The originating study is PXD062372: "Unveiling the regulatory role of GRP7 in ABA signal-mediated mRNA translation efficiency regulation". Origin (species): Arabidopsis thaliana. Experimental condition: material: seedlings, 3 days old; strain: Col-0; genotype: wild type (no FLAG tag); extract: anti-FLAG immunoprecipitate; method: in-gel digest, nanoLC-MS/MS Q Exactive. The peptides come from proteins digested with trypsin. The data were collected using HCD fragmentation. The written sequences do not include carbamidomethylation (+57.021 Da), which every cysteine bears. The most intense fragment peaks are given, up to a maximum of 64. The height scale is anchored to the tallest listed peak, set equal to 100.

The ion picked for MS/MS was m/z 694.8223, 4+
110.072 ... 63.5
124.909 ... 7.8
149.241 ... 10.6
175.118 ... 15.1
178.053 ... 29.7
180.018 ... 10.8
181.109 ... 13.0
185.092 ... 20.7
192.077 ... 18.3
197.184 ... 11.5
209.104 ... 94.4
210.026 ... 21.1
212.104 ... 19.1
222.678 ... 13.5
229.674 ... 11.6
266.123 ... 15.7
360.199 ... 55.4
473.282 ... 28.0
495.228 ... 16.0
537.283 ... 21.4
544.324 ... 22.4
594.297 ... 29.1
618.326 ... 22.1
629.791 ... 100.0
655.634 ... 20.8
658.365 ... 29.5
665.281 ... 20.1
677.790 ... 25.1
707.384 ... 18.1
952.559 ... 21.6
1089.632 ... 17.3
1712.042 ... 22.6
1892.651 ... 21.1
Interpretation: not identified
Observed mass: 2775.260 Da